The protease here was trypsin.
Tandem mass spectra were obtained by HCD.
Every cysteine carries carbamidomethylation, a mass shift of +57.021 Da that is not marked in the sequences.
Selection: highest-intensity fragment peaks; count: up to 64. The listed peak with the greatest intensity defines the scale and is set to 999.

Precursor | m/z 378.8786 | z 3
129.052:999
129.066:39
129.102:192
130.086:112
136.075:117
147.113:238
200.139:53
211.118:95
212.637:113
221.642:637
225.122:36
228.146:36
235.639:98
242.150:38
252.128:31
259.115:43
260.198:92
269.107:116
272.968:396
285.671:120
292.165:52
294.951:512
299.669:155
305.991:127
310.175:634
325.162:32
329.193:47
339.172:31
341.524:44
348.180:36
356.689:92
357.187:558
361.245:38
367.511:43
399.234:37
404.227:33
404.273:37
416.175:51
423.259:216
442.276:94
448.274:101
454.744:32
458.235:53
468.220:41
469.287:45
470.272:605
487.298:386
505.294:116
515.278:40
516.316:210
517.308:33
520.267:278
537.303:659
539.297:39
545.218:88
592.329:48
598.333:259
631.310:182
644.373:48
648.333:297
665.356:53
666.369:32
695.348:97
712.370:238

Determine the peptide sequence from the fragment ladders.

At charge 3+, a precursor m/z of 378.8786 gives a neutral mass of 1133.614 Da.

The y-ion series, read from the C-terminus, with a start of 19.018 (water plus a proton):
y1 147.113: +128.095 = K
y2 310.175: +163.062 = Y
y3 423.259: +113.084 = L/I
y4 537.303: +114.044 = N
y5 665.356: +128.053 = Q
How far from the last y ion to MH+? 469.27 = an unread stretch

b ions: N-terminus first, starting mass one proton (1.007):
b2 228.146: +227.139 = perhaps A + R, or L/I + N, or Q + V (order unknown)
b3 357.187: +129.041 = E
b4 470.272: +113.085 = L/I
b5 598.333: +128.061 = Q
b6 712.370: +114.037 = N
MH+ minus water minus the last b ion: 404.24 = an unread stretch

Reading, N- to C-terminus: (227.139 Da)ELQNLYK (unresolved stretches are given as masses). Any L could be I.

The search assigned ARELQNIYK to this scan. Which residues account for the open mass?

227.139 = AR (calculated 227.138)
Its calculated mass is 1133.619 Da, and the precursor gives 1133.614.

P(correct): 99%
Marked peaks:
y1: 147.113
y2: 310.175
y3: 423.259
y4: 537.303
y5: 665.356
b2: 228.146
b3: 357.187
b4: 470.272
b4²⁺: 235.639
b5: 598.333
b5²⁺: 299.669
b6: 712.370
b6²⁺: 356.689
y1-H2O: 129.102
y1-NH3: 130.086
y2-H2O: 292.165
y5-NH3: 648.333
b2-NH3: 211.118
b3-H2O: 339.172
b6-NH3: 695.348
b6-NH3²⁺: 348.180
b7-H2O²⁺: 404.227
a3: 329.193
a4: 442.276
LQ internal: 242.150
REL internal: 399.234
immonium Y: 136.075